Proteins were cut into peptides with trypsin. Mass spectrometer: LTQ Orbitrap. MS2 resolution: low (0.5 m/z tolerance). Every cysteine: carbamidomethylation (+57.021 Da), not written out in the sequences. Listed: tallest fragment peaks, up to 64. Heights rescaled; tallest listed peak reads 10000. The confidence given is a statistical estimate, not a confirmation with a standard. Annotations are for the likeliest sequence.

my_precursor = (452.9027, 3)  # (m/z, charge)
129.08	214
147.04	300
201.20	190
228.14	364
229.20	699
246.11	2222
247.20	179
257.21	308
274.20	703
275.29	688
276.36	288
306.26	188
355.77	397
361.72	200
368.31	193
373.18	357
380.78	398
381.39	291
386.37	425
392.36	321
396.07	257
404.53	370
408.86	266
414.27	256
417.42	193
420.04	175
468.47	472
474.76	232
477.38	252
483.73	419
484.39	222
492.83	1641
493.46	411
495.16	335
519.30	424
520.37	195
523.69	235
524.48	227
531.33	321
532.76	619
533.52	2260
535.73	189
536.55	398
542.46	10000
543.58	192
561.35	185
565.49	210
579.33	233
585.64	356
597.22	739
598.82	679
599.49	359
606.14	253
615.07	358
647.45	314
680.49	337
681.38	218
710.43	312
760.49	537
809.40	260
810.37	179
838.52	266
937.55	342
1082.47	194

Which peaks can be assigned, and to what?
y4+ (519.30) | y5+ (647.45) | y6+ (760.49) | y6++ (380.78) | y8++ (492.83) | y9++ (542.46) | y10++ (598.82) | b2+ (274.20) | b3+ (373.18) | b6+ (710.43) | b6++ (355.77) | b7+ (838.52) | b8++ (477.38) | b9+ (1082.47) | y3-H2O+ (386.37) | b5-H2O+ (579.33) | a2+ (246.11) | y9-H2O++ or b9-NH3++ (533.52) | y4+ isotope (520.37)

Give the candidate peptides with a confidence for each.
1. CIVSHLQDEKK: 90%

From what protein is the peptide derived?
Laminin subunit beta-2 (LAMB2, P55268), residues 77 to 87.

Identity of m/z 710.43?
m/z 710.43 is labelled b6+, which refers to the first 6 residues (CIVSHL), charge 1+.